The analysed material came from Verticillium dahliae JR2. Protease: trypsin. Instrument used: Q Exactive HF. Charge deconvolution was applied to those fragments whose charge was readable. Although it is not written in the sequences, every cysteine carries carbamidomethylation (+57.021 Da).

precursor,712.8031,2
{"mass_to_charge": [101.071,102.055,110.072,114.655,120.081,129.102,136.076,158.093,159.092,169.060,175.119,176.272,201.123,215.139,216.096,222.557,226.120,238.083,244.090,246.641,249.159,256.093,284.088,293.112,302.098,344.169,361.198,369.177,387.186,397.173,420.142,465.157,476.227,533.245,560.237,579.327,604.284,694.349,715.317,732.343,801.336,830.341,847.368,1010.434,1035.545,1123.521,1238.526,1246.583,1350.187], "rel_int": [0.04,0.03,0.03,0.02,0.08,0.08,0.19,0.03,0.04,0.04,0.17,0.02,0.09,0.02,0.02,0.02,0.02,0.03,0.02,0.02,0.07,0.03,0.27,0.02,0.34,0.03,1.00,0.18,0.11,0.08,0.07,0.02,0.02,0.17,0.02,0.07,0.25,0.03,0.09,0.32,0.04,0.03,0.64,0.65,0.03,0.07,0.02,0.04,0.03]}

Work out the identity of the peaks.
101.071 -> Q immonium, 102.055 -> a1, 136.076 -> Y immonium, 158.093 -> y1-NH3, 159.092 -> W immonium, 169.060 -> b2-H2O, 175.119 -> y1, 216.096 -> int. DQ-CO, 244.090 -> int. DQ, 284.088 -> b3-H2O, 302.098 -> b3, 344.169 -> y2-NH3, 361.198 -> y2, 397.173 -> b4-H2O, 476.227 -> y3, 533.245 -> y4, 560.237 -> b5-H2O, 604.284 -> y5, 715.317 -> y6-NH3, 732.343 -> y6, 830.341 -> y7-NH3, 847.368 -> y7, 1010.434 -> y8, 1123.521 -> y9

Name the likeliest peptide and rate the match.
EGDLYDQAGDWR
Confidence: strong
Runners-up: none in contention

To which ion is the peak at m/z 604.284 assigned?
m/z 604.284 represents y5, namely the last 5 residues (AGDWR), charge 1+.

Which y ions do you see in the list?
y1, y2, y3, y4, y5, y6, y7, y8 and y9.